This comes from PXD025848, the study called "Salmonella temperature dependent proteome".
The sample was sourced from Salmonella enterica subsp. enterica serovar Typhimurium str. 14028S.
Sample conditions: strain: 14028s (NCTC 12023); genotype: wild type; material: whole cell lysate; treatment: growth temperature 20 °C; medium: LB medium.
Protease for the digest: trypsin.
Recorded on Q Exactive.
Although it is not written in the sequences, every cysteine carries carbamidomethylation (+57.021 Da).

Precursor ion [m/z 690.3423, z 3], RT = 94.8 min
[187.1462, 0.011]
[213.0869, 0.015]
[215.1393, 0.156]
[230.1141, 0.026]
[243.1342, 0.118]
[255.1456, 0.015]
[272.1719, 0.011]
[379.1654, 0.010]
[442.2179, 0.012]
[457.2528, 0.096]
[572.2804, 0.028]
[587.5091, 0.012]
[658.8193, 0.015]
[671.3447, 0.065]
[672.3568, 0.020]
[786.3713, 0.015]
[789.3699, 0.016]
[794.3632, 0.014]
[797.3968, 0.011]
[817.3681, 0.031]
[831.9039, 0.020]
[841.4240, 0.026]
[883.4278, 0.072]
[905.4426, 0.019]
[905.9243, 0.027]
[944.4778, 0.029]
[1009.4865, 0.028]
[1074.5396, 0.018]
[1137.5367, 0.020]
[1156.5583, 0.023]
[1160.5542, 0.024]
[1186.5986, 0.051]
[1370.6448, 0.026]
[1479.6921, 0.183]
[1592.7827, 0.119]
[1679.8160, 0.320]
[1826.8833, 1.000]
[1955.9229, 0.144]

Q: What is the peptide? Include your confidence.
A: LEFSIYRYNPDVDNAPR
P(correct): 99%

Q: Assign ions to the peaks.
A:
m/z 213.09: internal PD
m/z 215.14: a2
m/z 243.13: b2
m/z 255.15: y2-NH3
m/z 272.17: y2
m/z 442.22: y8 2+
m/z 457.25: y4
m/z 572.28: y5
m/z 658.82: y11 2+
m/z 671.34: y6
m/z 786.37: y7
m/z 831.90: y14-NH3 2+
m/z 883.43: y8
m/z 1186.60: b9
m/z 1479.69: y12
m/z 1592.78: y13
m/z 1679.82: y14
m/z 1826.88: y15
m/z 1955.92: y16

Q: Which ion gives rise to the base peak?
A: The peak at m/z 1826.8833 is y15: the last 15 residues (FSIYRYNPDVDNAPR), charge 1+.

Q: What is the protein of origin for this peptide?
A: Succinate dehydrogenase iron-sulfur subunit (sdhB, Q8ZQU2, Salmonella typhimurium), residues 3 to 19; the same sequence is also encoded elsewhere (other genes: 7).

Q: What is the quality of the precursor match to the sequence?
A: The mass error is +1.8 ppm, as the calculated m/z is 690.3411.

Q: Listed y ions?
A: y2, y4, y5, y6, y7, y8, y11, y12, y13, y14, y15 and y16.